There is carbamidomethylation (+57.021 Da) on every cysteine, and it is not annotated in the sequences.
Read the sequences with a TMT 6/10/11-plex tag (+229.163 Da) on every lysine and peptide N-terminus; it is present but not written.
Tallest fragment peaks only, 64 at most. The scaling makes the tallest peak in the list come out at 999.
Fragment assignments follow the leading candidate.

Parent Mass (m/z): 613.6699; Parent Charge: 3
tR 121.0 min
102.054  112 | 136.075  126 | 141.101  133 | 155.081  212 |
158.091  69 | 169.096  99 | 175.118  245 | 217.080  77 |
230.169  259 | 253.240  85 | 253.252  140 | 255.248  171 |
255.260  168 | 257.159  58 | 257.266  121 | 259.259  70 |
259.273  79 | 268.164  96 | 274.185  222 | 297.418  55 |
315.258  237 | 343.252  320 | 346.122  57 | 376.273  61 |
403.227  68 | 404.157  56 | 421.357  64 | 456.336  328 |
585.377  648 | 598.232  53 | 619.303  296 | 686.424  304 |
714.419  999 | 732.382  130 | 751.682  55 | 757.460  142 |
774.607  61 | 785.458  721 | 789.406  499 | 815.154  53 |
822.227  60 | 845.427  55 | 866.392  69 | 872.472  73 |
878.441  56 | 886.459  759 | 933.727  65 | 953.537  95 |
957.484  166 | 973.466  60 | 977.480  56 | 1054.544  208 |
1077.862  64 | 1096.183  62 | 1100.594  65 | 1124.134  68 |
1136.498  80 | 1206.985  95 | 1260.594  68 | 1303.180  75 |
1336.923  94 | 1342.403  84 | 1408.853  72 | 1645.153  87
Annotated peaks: y1 +R at 175.118, y2 +V at 274.185, y3 +E at 403.227, y5 +SE at 619.303, y6 +L at 732.382, y7 +G at 789.406, y8 +P at 886.459, y10 +PA at 1054.544, b1 +I at 343.252, b2 +I at 456.336, b3 +E at 585.377, b4 +E at 714.419, b5 +A at 785.458, b7 +PA at 953.537, y1-NH3 at 158.091, y2-NH3 at 257.159, a1 at 315.258, a4 at 686.424, a5 at 757.460, internal AP-CO at 141.101, internal PG at 155.081, internal AP at 169.096, internal SE at 217.080, internal PGL at 268.164, internal SEE at 346.122, imm. E at 102.054, cleaved tag at 230.169
Match: IIEEAPAPGLSEEVR
Est. probability: 99%
Close rivals: -
Chemical formula: C78[13C]4H136N19[15N]O27
Precursor error: -6.0 ppm
Bond coverage: 12 of 14
Protein match: 3-methylcrotonyl-CoA carboxylase alpha subunit (MGAL_10B020298, A0A8B6HQN1)
Neutral mass: 1837.988 Da

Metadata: The sample was taken from Mytilus galloprovincialis. Recorded for this sample: material: oocytes; multiplexed conditions: seawater control, DMSO 1.5 M, ethylene glycol 1.5 M, each cryoprotectant with flash freezing or monitored slow freezing; fraction: 1. For digestion, trypsin was used. Which instrument? LTQ Orbitrap Elite.